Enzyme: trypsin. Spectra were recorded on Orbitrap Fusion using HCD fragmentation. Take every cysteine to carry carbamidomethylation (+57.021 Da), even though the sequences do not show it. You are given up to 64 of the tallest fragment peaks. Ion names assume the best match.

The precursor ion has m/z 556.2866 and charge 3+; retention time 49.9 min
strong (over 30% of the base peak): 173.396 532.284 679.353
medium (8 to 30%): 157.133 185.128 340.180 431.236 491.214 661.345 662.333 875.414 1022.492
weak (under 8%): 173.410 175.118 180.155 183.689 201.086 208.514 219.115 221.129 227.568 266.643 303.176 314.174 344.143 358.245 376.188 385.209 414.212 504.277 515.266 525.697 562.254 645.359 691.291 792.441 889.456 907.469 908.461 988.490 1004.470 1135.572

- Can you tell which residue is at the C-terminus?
  The residue is arginine (R).

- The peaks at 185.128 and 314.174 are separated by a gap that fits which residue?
  Measured gap 129.046 versus residue mass 129.043: a match to glutamate (E).

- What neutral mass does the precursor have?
  It is 1665.838 Da, since (m/z − 1.00728) × 3 gives that value.

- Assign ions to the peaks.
  a2 (157.133), y1 (175.118), b2 (185.128), EA internal (201.086), AF internal (219.115), y4^2 (266.643), y2 (303.176), b3 (314.174), y5^2 (340.180), LDD internal (344.143), FLD internal (376.188), b4 (385.209), y3-17 (414.212), y3 (431.236), FLDD internal (491.214), y4-17 (515.266), b5 (532.284), b6 (645.359), y5-18 (661.345), y5-17 (662.333), y5 (679.353), y6 (792.441), b8 (875.414), y7-18 (889.456), y7 (907.469), b9 (988.490), y8-18 (1004.470), y8 (1022.492), b10 (1135.572)

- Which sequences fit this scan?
  ALEAFLDDIFTQQR
Reliability: confident, 99%

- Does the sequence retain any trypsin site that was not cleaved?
  No, none.